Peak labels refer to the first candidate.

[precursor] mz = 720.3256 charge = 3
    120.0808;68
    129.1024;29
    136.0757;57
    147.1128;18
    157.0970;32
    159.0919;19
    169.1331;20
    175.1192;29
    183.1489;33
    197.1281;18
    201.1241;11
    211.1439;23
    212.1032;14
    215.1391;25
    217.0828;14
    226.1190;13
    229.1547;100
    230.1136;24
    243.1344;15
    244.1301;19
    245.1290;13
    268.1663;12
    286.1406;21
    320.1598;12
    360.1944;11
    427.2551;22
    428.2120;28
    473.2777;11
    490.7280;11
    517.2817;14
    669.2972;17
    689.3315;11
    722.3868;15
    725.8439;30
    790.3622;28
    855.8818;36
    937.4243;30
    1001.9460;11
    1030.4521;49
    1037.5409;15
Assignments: y_1 = 175.1192; y_7(2+) = 490.7280; y_10(2+) = 669.2972; y_11(2+) = 725.8439; y_12(2+) = 790.3622; y_13(2+) = 855.8818; y_14(2+) = 937.4243; y_15(2+) = 1001.9460; y_16(2+) = 1030.4521; b_2 = 157.0970; b_3 = 286.1406; a_2 = 129.1024; internal EL-CO = 215.1391; internal EL = 243.1344; imm F = 120.0808; imm Y = 136.0757
Candidate: VGEYMELLEDEDEERFR
Est. probability: 0.99
Theoretical neutral mass: 2157.9525 Da
Share of listed intensity explained: 50%
Backbone bonds with an ion: 9 of 16
Observed mass: 2157.955 Da
Peptide ends: one end was not made by the enzyme

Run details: The sample was prepared from Sporothrix sp. The proteins underwent trypsin digestion. The fragmentation method was HCD, and the measurements were made on Orbitrap Exploris 480.